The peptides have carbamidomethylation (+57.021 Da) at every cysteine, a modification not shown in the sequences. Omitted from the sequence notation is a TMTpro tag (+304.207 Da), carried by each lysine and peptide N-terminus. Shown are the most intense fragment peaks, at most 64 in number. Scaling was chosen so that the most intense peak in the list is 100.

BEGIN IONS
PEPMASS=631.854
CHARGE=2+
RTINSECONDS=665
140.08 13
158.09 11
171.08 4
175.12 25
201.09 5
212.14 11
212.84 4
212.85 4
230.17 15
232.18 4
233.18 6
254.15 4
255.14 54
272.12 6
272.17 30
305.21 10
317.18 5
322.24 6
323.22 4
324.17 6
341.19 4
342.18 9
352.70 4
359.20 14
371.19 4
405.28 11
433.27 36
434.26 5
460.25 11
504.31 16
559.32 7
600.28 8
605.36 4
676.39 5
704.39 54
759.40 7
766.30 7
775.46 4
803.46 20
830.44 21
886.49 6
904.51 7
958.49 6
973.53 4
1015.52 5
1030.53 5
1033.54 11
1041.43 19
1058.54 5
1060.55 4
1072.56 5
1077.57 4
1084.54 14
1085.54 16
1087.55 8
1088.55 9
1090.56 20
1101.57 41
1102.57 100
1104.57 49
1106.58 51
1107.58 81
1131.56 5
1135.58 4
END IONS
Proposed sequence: QAEAVTSPR [very strong, 99%]
Mods: only the fixed ones; Formula: C47[13C]7H92N14[15N]2O18; Bond coverage: 7 of 8; From protein: Tyrosine 3-monooxygenase (Th, P04177); Species: Rattus norvegicus; Order not fixed by the main ion series: E3-A4
Assignments: y1 (175.12) | y2 (272.17) | y3 (359.20) | y4 (460.25) | y5 (559.32) | y7 (759.40) | y8 (830.44) | b1 (433.27) | b2 (504.31) | b4 (704.39) | b5 (803.46) | b6 (904.51) | y1-NH3 (158.09) | y2-NH3 (255.14) | y3-H2O (341.19) | y3-NH3 (342.18) | b6-H2O (886.49) | b7-H2O (973.53) | a1 (405.28) | a3 (605.36) | a4 (676.39) | a5 (775.46) | AEA internal (272.12) | AEAV internal (371.19) | whole tag (305.21)

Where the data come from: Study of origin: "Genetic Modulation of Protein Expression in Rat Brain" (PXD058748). Species sampled: Rattus norvegicus. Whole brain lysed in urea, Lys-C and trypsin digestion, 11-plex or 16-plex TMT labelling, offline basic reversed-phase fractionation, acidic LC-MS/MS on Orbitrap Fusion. Sample conditions: material: whole brain. The proteins were cleaved with trypsin. Mass spectrometer Orbitrap Fusion, fragmentation HCD.